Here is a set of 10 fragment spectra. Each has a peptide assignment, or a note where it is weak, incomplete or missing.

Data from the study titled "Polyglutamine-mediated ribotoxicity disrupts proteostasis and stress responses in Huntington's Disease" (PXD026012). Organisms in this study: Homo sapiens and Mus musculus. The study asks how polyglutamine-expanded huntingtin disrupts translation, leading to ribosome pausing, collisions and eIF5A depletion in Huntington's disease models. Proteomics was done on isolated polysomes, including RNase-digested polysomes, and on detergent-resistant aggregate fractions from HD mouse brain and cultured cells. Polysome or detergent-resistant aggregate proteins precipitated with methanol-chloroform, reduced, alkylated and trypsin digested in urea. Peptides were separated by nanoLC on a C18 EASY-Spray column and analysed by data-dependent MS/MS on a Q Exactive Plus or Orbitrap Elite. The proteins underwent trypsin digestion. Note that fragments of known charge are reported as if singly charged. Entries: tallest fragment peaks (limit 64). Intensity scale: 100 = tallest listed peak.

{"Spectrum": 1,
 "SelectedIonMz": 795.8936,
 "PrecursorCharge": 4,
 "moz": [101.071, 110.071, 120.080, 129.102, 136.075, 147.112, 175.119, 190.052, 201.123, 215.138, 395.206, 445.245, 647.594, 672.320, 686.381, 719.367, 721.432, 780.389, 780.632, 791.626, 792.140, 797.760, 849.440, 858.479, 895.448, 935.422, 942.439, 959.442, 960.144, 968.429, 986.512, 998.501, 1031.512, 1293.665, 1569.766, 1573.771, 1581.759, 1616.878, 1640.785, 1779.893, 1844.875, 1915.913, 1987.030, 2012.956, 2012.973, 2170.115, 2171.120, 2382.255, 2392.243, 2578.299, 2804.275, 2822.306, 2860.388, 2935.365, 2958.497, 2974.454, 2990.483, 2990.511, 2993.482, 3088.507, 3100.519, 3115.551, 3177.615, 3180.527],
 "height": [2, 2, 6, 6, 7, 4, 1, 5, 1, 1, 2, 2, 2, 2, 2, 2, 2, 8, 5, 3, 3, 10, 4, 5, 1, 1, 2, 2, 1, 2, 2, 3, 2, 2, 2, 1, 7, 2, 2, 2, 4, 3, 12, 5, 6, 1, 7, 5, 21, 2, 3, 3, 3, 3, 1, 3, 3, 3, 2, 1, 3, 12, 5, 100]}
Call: (ac)-M(ox)NGNQKLDAYNQEKQNFIQHFSQIVK
Confidence: high
Intensity explained: 48%
Order not fixed by the main ion series: N2-Q5, K6-E13, K14-Q19, F21-Q23
Fragment ions: Imm-Q (101.071); Imm-H (110.071); Imm-F (120.080); y1-H2O (129.102); Imm-Y (136.075); y1 (147.112); b1 (190.052); y6 (721.432); precursor-NH3++++ (791.626); y7 (858.479); y13 (1616.878); y21 (2578.299); b23-H2O (2804.275); b23 (2822.306); y24-NH3 (2860.388); b24 (2935.365); y25-NH3 (2974.454); precursor (3180.527)

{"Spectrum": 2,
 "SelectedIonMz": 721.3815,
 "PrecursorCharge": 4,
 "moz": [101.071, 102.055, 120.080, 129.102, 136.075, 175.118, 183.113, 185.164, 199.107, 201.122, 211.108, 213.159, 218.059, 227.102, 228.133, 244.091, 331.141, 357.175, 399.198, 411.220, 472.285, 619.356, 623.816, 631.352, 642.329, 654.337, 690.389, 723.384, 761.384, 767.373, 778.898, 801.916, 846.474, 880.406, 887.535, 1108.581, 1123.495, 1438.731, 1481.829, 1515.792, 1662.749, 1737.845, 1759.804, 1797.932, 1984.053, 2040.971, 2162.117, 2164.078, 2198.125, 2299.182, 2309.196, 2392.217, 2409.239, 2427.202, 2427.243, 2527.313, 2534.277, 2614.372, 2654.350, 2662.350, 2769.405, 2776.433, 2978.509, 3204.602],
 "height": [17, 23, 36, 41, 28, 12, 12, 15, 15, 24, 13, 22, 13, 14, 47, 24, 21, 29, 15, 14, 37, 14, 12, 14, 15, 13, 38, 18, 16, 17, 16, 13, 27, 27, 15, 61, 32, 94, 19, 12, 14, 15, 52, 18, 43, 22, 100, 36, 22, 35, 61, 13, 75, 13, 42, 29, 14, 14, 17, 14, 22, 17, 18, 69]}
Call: INEVQTDVSVDTKHQTLQGVAFPISR
Confidence: very high
Intensity explained: 32%
Order not fixed by the main ion series: D7-V8, S9-V10, D11-Q18, G19-V20, P23-S25
Fragment ions: Imm-Q (101.071); Imm-E (102.055); Imm-F (120.080); y1 (175.118); b2-NH3 (211.108); b2 (228.133); b3 (357.175); y4 (472.285); y5 (619.356); y6 (690.389); y8 (846.474); y16 (1797.932); y18 (1984.053); y20 (2198.125); y21 (2299.182); y22-H2O (2409.239); y22 (2427.243); y25 (2769.405)

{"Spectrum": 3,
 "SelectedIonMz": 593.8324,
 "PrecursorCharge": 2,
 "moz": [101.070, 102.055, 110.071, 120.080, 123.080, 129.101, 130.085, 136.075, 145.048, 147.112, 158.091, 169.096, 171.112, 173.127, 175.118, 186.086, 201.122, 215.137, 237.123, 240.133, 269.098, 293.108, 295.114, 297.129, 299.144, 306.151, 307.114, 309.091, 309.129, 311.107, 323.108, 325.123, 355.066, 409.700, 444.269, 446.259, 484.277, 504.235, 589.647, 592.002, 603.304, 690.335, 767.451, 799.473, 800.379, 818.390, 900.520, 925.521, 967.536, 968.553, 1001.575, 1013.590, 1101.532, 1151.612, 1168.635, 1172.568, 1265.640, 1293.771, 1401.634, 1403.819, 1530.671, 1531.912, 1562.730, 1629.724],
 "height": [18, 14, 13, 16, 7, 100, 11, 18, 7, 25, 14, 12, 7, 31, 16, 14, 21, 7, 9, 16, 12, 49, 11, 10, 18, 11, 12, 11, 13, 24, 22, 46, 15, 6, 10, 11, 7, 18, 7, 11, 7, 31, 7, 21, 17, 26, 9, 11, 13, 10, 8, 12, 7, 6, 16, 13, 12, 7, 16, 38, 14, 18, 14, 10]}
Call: NATTPLKQWK
Confidence: high
Intensity explained: 21%
Order not fixed by the main ion series: N1-A2, P5-W9
Fragment ions: Imm-Q (101.070); y1-H2O (129.101); y1-NH3 (130.085); y1 (147.112); a2 (158.091); b2 (186.086); y6 (799.473); y7 (900.520); y8 (1001.575)

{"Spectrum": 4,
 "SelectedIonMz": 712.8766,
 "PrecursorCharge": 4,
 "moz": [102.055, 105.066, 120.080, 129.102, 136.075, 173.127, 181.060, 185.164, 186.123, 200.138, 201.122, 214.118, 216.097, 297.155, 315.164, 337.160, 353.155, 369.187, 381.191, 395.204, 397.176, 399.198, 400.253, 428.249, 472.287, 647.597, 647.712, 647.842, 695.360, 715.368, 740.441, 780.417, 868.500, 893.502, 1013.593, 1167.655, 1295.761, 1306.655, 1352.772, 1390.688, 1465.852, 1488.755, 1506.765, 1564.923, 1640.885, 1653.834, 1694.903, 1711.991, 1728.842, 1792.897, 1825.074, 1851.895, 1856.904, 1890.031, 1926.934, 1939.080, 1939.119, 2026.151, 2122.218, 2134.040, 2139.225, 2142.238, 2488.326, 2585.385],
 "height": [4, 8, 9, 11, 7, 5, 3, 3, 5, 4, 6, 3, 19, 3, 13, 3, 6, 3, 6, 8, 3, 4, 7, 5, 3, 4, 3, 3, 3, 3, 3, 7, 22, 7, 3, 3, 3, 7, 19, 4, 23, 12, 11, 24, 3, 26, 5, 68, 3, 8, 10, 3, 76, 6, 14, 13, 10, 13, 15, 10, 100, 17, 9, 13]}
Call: NVLLDPQLVPGGGASEM(ox)AVAHALTEKSK
Confidence: low
Fragment ions: Imm-E (102.055); y1-H2O (129.102); a2 (186.123); b2 (214.118); b7 (780.417); b8 (893.502); y19 (1856.904)

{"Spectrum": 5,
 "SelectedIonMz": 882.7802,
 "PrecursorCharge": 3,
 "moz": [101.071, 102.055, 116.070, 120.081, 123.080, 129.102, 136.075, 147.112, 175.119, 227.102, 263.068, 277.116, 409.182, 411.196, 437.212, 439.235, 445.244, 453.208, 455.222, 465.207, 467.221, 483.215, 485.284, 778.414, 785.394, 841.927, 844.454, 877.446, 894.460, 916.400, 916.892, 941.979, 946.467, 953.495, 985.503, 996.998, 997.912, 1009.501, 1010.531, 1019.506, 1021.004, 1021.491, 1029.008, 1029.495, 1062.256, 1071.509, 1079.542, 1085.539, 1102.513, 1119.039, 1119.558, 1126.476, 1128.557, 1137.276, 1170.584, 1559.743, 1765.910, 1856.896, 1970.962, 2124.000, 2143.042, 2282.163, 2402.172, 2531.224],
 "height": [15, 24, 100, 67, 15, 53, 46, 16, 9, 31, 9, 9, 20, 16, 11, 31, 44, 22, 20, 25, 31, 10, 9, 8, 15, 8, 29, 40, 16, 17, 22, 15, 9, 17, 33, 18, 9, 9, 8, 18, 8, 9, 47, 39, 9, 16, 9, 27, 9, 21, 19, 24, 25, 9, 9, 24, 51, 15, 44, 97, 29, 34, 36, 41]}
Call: KPKPM(ox)LETEVLDSEEGGLATIFEP
Confidence: low
Fragment ions: Imm-E (102.055); y1 (116.070); Imm-F (120.081); y2-H2O (227.102); b18++ (985.503); b19++ (1021.004); b21-NH3++ (1119.558); b17 (1856.896); b22 (2402.172); b23 (2531.224)

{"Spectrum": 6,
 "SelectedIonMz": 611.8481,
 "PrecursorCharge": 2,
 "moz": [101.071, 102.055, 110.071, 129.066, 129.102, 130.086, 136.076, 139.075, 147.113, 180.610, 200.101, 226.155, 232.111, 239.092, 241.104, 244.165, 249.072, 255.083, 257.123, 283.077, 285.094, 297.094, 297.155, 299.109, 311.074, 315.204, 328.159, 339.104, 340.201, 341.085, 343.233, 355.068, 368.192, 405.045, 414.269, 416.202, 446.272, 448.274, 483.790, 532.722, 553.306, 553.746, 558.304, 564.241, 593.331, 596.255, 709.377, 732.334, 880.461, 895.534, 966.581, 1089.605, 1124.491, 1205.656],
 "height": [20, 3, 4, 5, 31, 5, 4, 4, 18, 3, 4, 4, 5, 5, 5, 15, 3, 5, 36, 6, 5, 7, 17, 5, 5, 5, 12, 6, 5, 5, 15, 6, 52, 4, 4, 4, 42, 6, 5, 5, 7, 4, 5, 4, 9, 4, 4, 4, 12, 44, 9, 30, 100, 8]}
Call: GAQAPKGAQAPVK
Confidence: very high
Intensity explained: 47%
Order not fixed by the main ion series: G1-A2, P5-K6, G7-Q9, P11-V12
Fragment ions: a2 (101.071); b2 (129.066); y1-H2O (129.102); y1-NH3 (130.086); y1 (147.113); b3 (257.123); b7-NH3++ (297.155); b4 (328.159); y3 (343.233); internal AQAP (368.192); y4 (414.269); y9++ (448.274); y10++ (483.790); b6 (553.306); b10 (880.461); y9 (895.534); y10 (966.581)

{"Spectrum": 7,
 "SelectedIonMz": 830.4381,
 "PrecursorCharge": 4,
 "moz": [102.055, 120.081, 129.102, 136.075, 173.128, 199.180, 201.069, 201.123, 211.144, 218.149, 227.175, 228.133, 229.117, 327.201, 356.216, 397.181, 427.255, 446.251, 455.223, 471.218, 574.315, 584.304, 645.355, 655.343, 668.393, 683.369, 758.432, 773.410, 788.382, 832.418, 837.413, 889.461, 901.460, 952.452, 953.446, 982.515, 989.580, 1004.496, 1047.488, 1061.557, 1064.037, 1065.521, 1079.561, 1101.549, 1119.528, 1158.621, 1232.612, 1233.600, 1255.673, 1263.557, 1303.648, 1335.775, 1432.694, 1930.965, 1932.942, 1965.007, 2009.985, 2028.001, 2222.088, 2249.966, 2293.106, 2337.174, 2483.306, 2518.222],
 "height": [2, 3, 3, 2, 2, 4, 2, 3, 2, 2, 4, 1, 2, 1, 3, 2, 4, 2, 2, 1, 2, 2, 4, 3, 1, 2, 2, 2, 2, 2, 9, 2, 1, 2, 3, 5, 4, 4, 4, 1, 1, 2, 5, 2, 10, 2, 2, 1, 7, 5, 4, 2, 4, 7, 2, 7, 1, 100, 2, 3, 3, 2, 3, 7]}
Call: LVNQEVLADPLVPPQLTIKDFYM(ox)TDSISR
Confidence: high
Intensity explained: 50%
Order not fixed by the main ion series: L1-N3, Q4-E5, L7-D9, P14-R29
Fragment ions: Imm-E (102.055); Imm-F (120.081); Imm-Y (136.075); internal SI-CO (173.128); internal SI (201.123); internal PL (211.144); internal EV (229.117); b3 (327.201); internal VNQE (471.218); b5 (584.304); b6 (683.369); b9 (982.515); b10-H2O (1061.557); y18++ (1064.037); b10 (1079.561); y16 (1930.965); y17-H2O (2009.985); y17 (2028.001)

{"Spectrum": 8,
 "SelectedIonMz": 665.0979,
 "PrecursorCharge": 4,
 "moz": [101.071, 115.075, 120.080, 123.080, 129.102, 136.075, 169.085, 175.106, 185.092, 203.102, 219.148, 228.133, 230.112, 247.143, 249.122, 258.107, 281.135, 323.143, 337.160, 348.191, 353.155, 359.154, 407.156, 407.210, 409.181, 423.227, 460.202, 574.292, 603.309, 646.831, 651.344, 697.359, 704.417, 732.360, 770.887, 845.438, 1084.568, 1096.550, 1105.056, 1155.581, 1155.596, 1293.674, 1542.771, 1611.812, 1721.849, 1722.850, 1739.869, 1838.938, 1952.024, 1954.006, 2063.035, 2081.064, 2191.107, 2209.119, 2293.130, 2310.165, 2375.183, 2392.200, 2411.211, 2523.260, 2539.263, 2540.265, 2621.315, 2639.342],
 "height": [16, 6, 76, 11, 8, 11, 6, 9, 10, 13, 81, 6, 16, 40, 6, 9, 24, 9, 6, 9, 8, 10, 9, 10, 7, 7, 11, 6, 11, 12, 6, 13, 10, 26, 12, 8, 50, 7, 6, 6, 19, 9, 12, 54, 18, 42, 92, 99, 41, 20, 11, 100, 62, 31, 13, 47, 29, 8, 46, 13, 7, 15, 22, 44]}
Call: VFTTQELVQAFTHAPAALEADRGGK
Confidence: very high
Intensity explained: 80%
Order not fixed by the main ion series: V1-F2, P15-A17, A20-K25
Fragment ions: Imm-Q (101.071); Imm-F (120.080); y1-H2O (129.102); internal TT-CO (175.106); internal TT-H2O (185.092); internal TT (203.102); a2 (219.148); internal VQ (228.133); internal TQ (230.112); b2 (247.143); internal FT (249.122); internal QE (258.107); b3 (348.191); internal TQE (359.154); y8++ (423.227); internal TTQE (460.202); y6 (603.309); y13++ (646.831); y19+++ (651.344); y14++ (697.359); y7 (732.360); y15++ (770.887); y8 (845.438); y11 (1084.568); y21-NH3++ (1096.550); y21++ (1105.056); y22++ (1155.581); y12 (1155.596); y16 (1611.812); y17-H2O (1721.849); y17-NH3 (1722.850); y17 (1739.869); y18 (1838.938); y19 (1952.024); y20-H2O (2063.035); y20 (2081.064); y21-H2O (2191.107); y21 (2209.119); y22-NH3 (2293.130); y22 (2310.165); y23 (2411.211); y24-H2O (2540.265)

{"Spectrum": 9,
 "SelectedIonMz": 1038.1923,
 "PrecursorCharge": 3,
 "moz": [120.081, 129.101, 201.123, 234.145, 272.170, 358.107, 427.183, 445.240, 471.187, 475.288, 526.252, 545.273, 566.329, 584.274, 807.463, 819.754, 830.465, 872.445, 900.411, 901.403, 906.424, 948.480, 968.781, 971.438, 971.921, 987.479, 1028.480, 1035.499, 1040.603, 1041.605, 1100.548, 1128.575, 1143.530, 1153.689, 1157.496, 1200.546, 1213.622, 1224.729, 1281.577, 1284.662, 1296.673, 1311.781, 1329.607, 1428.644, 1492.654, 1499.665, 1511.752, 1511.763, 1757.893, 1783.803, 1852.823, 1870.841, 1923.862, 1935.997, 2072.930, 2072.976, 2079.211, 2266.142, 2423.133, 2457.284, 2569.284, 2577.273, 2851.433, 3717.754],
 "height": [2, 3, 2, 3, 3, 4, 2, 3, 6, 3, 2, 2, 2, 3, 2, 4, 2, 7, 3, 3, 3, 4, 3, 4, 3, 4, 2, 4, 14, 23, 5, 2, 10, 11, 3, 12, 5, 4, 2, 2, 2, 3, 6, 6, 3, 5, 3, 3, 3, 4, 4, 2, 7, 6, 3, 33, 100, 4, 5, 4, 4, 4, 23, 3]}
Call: EVESVTPEHC(cam)IFASNTSALPINQIAAVSK
Confidence: high
Intensity explained: 29%
Order not fixed by the main ion series: E1-V5, T6-I11, S14-T16, P20-I21, N22-I24, A25-V27, S28-K29
Fragment ions: Imm-F (120.081); y1-H2O (129.101); a2 (201.123); y2 (234.145); b4-H2O (427.183); y5 (475.288); b5-H2O (526.252); internal PINQI (566.329); y8 (830.465); b16++ (901.403); b18-H2O++ (971.438); b18-NH3++ (971.921); b19-NH3++ (1028.480); y10 (1040.603); y11 (1153.689); y12 (1224.729); b11 (1281.577); y13 (1311.781); b12 (1428.644); b13 (1499.665); b16-H2O (1783.803); b17-H2O (1870.841); b19 (2072.976); y24 (2569.284)

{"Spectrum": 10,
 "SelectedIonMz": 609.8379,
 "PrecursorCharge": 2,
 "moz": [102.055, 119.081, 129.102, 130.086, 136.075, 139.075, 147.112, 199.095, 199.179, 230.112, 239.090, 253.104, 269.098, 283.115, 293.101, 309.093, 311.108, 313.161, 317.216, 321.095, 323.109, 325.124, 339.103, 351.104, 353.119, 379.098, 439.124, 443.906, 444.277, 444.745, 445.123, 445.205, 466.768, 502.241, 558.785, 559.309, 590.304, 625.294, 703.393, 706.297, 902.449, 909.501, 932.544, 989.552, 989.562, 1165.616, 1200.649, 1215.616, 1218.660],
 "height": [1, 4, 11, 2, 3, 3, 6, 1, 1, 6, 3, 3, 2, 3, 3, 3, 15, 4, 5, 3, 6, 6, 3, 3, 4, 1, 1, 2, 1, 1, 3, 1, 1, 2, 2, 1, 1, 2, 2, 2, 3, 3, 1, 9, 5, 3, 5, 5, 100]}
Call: TQGTKIASDGLK
Confidence: high
Intensity explained: 56%
Order not fixed by the main ion series: T4-K5, A7-D9, G10-L11
Fragment ions: y1-H2O (129.102); y1-NH3 (130.086); y1 (147.112); b2 (230.112); y3 (317.216); y9++ (466.768); y5-NH3 (502.241); y11++ (559.309); y6 (590.304); y7 (703.393); b9 (902.449); y9 (932.544); y10 (989.562); precursor (1218.660)